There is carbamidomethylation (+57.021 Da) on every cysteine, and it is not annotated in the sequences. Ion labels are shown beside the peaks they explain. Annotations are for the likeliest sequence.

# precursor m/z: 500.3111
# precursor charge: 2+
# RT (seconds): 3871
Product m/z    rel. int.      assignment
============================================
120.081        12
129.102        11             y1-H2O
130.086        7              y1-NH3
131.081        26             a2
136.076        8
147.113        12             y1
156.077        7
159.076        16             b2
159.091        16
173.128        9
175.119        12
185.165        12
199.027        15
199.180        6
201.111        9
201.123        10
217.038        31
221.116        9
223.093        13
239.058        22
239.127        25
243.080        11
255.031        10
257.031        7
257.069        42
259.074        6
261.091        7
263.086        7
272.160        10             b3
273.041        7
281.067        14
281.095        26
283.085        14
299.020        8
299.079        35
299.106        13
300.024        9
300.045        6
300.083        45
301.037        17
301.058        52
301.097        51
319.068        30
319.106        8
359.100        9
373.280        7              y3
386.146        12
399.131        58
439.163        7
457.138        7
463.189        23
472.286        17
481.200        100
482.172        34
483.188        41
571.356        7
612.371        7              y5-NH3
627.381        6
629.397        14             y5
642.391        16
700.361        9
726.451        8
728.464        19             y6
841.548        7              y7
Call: SALVQQLIK - moderate, 80%; another sequence or form - very low, 20%

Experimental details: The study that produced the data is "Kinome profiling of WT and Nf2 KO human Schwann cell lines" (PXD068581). The sample under study is from Homo sapiens. Recorded for this sample: strain: hTERT ipn02.3 2lambda Schwann cell line; material: cultured Schwann cells; genotype: NF2 knockout; clone: NF2 knockout clone 3; medium: DMEM with 10% fetal bovine serum; extract: multiplexed kinase inhibitor bead (MIB) enrichment. Peptides were produced with trypsin as the protease. Mass spectrometer Q Exactive HF, fragmentation HCD.